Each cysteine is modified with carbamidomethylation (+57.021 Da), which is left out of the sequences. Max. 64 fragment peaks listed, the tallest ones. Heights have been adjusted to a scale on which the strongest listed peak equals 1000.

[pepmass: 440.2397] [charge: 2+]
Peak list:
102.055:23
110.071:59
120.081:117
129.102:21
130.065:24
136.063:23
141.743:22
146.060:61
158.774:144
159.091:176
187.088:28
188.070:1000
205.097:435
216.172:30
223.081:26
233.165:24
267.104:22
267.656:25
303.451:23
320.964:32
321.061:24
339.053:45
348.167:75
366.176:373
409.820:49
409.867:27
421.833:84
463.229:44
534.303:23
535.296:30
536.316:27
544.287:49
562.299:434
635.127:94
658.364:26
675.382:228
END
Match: LDHPVLW
Probability: 95%
Close rivals: nothing close
Modified residues: none
Theoretical neutral mass: 878.4650 Da
Precursor mass error: -0.2 ppm
Intensity explained: 49%
Bond coverage: 4 of 6
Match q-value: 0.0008
From protein: Oxysterol-binding protein-related protein 3 (OSBPL3, Q9H4L5)
Residues: 881-887
Species: Homo sapiens
Ion assignments: Imm-H (110.071); Imm-W (159.091); y1-H2O (187.088); y1 (205.097); b3-H2O (348.167); b3 (366.176); b4 (463.229); a5 (534.303); b5-H2O (544.287); b5 (562.299); b6 (675.382)

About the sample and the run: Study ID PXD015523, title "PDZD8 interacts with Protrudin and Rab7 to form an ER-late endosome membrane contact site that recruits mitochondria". Source organism: Homo sapiens. Conditions of this sample: strain: HCT116; material: cells; treatment: DSP crosslinking; extract: immunoprecipitation, on-bead tryptic digest. The proteins underwent trypsin digestion. The spectra were recorded on Q Exactive Plus. The peak lists were processed by MaxQuant, which moves fragments of known charge to their 1+ m/z.